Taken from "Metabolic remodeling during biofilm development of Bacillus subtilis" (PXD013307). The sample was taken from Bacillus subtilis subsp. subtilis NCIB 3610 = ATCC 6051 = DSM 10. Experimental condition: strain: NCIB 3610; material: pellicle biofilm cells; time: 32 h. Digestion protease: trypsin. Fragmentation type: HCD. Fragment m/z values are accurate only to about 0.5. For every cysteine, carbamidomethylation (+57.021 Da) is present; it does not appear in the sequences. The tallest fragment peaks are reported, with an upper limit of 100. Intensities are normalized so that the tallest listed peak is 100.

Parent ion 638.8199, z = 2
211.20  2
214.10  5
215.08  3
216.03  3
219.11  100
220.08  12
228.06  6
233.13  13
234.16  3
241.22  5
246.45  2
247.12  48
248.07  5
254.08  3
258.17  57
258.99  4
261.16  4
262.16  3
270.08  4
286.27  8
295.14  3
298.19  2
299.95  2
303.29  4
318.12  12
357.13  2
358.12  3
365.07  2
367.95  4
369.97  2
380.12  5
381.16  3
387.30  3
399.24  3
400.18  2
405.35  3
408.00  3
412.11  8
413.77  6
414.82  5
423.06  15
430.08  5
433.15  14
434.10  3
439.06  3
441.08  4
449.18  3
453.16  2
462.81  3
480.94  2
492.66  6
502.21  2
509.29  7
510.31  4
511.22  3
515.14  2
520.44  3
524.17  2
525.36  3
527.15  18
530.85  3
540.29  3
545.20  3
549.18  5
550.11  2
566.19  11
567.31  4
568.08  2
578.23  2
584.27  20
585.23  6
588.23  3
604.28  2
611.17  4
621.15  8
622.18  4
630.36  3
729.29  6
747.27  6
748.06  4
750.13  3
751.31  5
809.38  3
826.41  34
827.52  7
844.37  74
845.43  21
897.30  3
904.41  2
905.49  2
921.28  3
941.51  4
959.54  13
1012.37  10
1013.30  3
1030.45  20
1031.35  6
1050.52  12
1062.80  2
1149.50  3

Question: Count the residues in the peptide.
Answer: 12 amino acid residues.

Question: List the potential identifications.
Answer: FVADPYGPPGTR
Probability: 0.99

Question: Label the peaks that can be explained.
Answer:
mz,ion
219.11,a2+
247.12,b2+
258.17,y2-H2O+
318.12,b3+
423.06,y8++
433.15,b4+
434.10,b4+ isotope
502.21,a5+
527.15,y5+
566.19,y6-H2O+
584.27,y6+
585.23,y6+ isotope
729.29,y7-H2O+
747.27,y7+
826.41,y8-H2O+
827.52,y8-H2O+ isotope
844.37,y8+
845.43,y8+ isotope
959.54,y9+
1012.37,y10-H2O+
1013.30,y10-H2O+ isotope
1030.45,y10+
1031.35,y10+ isotope